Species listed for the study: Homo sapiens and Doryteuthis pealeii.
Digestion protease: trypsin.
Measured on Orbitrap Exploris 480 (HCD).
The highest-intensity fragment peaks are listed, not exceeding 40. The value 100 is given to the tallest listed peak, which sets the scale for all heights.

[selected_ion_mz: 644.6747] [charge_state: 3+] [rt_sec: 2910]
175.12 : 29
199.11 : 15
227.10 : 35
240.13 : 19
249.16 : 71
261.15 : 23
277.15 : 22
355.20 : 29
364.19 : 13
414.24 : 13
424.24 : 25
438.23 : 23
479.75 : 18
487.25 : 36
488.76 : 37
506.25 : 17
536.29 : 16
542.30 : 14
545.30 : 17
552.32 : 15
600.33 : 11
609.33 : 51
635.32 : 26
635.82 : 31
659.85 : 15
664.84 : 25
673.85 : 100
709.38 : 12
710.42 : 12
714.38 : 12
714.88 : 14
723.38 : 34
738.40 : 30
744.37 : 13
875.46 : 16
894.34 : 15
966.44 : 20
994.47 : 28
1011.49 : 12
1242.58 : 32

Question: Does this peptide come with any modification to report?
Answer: No, none.

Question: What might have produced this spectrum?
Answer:
1. RPVAQWHTLQEVPEKN 99%

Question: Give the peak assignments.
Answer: 199.11: PE-CO internal, 227.10: PE internal, 261.15: y2, 355.20: PEK internal, 438.23: b7^2, 479.75: b8-H2O^2, 487.25: y4, 488.76: b8^2, 536.29: b9-H2O^2, 545.30: b9^2, 552.32: b5, 600.33: b10-H2O^2, 609.33: b10^2, 664.84: b11-H2O^2, 673.85: b11^2, 714.38: b12-H2O^2, 714.88: b12-NH3^2, 723.38: b12^2, 738.40: b6, 875.46: b7

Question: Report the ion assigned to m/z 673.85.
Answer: m/z 673.85 is assigned as b11^2, that is, the first 11 residues (RPVAQWHTLQE), charge 2+.

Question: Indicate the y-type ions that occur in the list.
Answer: y2 and y4.

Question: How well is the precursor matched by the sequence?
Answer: Calculated m/z: 644.6744; error: +0.5 ppm.